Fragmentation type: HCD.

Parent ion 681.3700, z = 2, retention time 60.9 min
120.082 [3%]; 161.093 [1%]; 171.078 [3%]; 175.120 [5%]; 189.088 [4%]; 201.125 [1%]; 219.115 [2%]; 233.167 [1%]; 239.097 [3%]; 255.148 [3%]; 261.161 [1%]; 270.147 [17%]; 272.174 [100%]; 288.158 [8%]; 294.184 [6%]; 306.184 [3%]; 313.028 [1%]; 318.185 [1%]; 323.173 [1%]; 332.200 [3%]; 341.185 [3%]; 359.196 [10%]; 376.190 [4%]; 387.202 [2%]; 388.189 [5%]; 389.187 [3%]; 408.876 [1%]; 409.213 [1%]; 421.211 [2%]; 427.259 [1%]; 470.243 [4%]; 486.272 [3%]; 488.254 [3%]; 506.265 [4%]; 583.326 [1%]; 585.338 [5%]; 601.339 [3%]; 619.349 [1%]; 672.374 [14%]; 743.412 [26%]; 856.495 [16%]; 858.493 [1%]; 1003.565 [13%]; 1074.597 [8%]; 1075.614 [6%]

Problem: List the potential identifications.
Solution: STVAFLASVVDPR
ID confidence: 90%

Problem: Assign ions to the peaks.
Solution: 175.12 y1 | 272.17 y2 | 387.20 y3 | 486.27 y4 | 585.34 y5 | 672.37 y6 | 743.41 y7 | 856.50 y8 | 1003.57 y9 | 1074.60 y10 | 189.09 b2 | 288.16 b3 | 359.20 b4 | 506.27 b5 | 619.35 b6 | 255.15 y2-NH3 | 171.08 b2-H2O | 270.15 b3-H2O | 341.19 b4-H2O | 488.25 b5-H2O | 601.34 b6-H2O | 161.09 a2 | 201.13 int. TV | 219.12 int. AF | 233.17 int. FL-CO | 261.16 int. FL | 318.19 int. VAF | 332.20 int. AFL | 120.08 imm(F)

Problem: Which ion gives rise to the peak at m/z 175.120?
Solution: m/z 175.120 is labelled y1, which refers to the last residue (R), charge 1+.

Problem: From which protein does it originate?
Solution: SWI/SNF complex subunit SMARCC1 (SMARCC1, Q92922), residues 697 to 709; it is shared, with other genes numbering 1.